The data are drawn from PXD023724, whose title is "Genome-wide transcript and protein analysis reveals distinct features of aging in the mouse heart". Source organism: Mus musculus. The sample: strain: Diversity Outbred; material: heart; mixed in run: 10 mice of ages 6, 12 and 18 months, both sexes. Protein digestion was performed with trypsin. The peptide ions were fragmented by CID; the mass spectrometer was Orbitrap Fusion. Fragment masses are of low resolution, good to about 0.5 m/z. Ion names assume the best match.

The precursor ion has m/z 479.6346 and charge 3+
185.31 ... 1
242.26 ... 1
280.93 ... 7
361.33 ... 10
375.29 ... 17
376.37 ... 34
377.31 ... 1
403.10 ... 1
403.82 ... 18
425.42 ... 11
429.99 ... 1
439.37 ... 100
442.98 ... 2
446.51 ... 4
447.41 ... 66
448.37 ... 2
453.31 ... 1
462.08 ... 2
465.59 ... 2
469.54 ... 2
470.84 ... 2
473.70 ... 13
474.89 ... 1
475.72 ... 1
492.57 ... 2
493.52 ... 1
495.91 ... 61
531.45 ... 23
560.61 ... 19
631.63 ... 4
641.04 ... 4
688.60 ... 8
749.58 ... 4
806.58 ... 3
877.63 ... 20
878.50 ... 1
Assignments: 376.37 y1; 447.41 y2; 560.61 y3; 280.93 y3^2; 631.63 y4; 806.58 b6; 403.82 b6^2; 877.63 b7; 439.37 b7^2; 495.91 b8^2; 531.45 b9^2; 473.70 parent-H2O^3; 377.31 y1+i; 448.37 y2+i; 878.50 b7+i
Peptide candidates:
- (tmt)-SAALFSAIAK(tmt): 90%
Theoretical neutral mass: 1435.8804 Da
Precursor error: +1.1 ppm
Neutral mass: 1435.882 Da
Residues whose order the peaks leave open: S1-S6